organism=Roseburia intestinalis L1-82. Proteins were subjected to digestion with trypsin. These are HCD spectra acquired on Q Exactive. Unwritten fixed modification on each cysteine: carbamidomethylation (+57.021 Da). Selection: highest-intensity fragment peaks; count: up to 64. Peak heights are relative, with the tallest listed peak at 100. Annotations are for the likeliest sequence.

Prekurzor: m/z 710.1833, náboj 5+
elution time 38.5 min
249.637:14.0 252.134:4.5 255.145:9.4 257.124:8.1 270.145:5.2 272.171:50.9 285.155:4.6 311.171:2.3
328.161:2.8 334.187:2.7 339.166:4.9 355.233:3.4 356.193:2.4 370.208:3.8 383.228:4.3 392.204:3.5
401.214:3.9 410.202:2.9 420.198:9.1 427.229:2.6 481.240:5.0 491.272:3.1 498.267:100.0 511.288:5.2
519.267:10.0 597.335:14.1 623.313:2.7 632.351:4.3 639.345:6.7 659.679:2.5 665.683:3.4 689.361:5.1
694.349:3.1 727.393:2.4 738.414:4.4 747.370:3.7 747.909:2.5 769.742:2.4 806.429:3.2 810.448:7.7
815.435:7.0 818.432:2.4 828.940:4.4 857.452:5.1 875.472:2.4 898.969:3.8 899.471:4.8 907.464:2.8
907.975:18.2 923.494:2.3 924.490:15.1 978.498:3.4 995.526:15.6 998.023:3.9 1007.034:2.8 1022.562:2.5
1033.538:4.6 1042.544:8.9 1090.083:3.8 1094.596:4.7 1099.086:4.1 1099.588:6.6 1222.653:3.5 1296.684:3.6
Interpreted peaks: y4 498.267, y2 272.171, b16^2 907.975, y9 995.526, y8 924.490, y5 597.335, y4^2 249.637, b5 519.267, a3 255.145, b4 420.198, b19^2 1042.544, int(QQ) 257.124, y7 810.448, int(PTAIQQ) 639.345, b20^2+i 1099.588, int(PTAIQ) 511.288, int(PTA) 270.145, b15^2 857.452, y4-17 481.240, b16-18^2+i 899.471, y10 1094.596, int(VAN) 285.155, b19-18^2 1033.538, int(PTA-18) 252.134, b14^2 828.940, b6 632.351, int(PTAI) 383.228, b20^2 1099.086, b18-18^2 998.023, y3 401.214, b20-18^2 1090.083, b16-18^2 898.969, int(IQQ) 370.208, a4 392.204, y11 1222.653, y9-17 978.498, a5 491.272, y6-17 694.349, int(NVN) 328.161, b18^2 1007.034, y8-17 907.464, int(PHV) 334.187, int(QQVA) 427.229, y6^2 356.193, b8 875.472, int(NVP) 311.171
First choice: ANPHVLDKLKVDYYGTPTAIQQVANVNVPEPR
Assignment confidence: confident
Lower-ranked matches: n/a
Calculated mass: 3545.8631 Da
Share of listed intensity explained: 87%
Protein match: Ribosome-recycling factor (frr, C7GFX6)
Location: 31-62
Precursor neutral mass: 3545.880 Da
Order not shown by the fragments: A1-H4, D7-K8, L9-Y14, P17-T18, P31-R32